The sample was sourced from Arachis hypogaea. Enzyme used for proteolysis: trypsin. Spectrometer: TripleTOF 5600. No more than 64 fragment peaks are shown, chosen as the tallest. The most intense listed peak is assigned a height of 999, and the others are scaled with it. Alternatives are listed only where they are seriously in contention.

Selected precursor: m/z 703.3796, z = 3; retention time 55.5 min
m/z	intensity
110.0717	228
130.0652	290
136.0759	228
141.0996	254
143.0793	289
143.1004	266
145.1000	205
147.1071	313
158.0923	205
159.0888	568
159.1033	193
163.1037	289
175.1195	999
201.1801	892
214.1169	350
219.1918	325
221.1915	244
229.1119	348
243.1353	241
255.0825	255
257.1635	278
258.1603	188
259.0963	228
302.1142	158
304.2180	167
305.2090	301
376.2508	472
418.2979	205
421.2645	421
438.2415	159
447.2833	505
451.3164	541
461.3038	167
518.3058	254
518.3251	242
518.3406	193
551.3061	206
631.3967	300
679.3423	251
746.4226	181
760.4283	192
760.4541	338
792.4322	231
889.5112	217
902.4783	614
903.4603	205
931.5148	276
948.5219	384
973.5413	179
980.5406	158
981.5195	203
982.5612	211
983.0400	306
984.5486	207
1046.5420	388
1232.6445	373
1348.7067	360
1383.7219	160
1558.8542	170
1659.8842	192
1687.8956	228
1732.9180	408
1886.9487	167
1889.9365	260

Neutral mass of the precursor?
2107.117 Da, i.e. (m/z − 1.00728) × 3.

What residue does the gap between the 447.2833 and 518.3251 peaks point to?
The spacing comes out at 71.0418. That corresponds to alanine (A), residue mass 71.0371.

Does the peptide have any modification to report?
Yes, it carries an iTRAQ 8-plex tag on the N-terminus.

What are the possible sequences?
[iTRAQ8plex]-AAALEVWDRLEEFVR
Certainty: 99%
Lower-ranked matches: n/a

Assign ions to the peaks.
175.1195: y1; 679.3423: y5; 792.4322: y6; 948.5219: y7; 1348.7067: y10; 1732.9180: y14; 376.2508: b1; 447.2833: b2; 518.3251: b3; 760.4541: b5; 1558.8542: b11; 1687.8956: b12; 158.0923: y1-NH3; 257.1635: y2-NH3; 931.5148: y7-NH3; 1046.5420: y8-NH3; 159.0888: immonium W

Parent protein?
PHP (Ahy_B05g078675, A0A444Z7P5), residues 396 to 410 (shared; other genes: 1).